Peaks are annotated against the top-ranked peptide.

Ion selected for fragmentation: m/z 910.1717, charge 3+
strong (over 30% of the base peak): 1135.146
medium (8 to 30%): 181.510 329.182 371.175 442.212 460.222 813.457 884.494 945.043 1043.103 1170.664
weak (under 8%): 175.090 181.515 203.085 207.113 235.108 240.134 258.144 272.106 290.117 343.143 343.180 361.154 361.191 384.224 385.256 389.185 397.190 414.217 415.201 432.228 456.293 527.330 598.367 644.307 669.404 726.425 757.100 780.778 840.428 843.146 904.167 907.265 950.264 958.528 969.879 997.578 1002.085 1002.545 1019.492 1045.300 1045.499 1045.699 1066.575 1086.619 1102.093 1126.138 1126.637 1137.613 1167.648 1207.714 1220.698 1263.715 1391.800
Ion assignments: 385.256 y3 | 456.293 y4 | 527.330 y5 | 598.367 y6 | 669.404 y7 | 726.425 y8 | 813.457 y9 | 884.494 y10 | 997.578 y11 | 1207.714 y13 | 1391.800 y15 | 945.043 y19²⁺ | 1043.103 y21²⁺ | 1086.619 y22²⁺ | 1135.146 y23²⁺ | 1170.664 y24²⁺ | 1263.715 y26²⁺ | 203.085 b2 | 290.117 b3 | 389.185 b4 | 460.222 b5 | 644.307 b7 | 840.428 b9 | 958.528 b19²⁺ | 1126.138 y23-H2O²⁺ | 1126.637 y23-NH3²⁺ | 272.106 b3-H2O | 371.175 b4-H2O | 442.212 b5-H2O | 175.090 a2 | 361.191 a4 | 432.228 a5 | 904.167 precursor-H2O³⁺ | 240.134 internal-AAP | 258.144 internal-ASV | 329.182 internal-ASVA
Potential peptides:
  MASVAPSPVPMRLPSPLLASGAAAAPLR (very strong)
Monoisotopic mass: 2727.4928 Da | Error: +0.2 ppm | Bonds covered: 18 of 27 | Neutral mass: 2727.493 Da | Order not fixed by the main ion series: M1-A2, P8-V9, P10-L13, P14-S15, P16-L17, P26-R28

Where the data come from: Taxonomy: Chlamydomonas reinhardtii. Experimental condition: strain: CC-4422 (dhc1b-3, mt+); genotype: dhc1b-3 temperature-sensitive dynein-2 heavy chain mutant; material: cilia; treatment: 34 °C for 10 hours, in situ DSSO cross-linking; medium: Tris-acetate-phosphate (TAP); extract: DSSO cross-linked peptides, size exclusion chromatography fraction; fraction: SEC A4. Protease used: trypsin. Instrument for these spectra: Orbitrap Eclipse.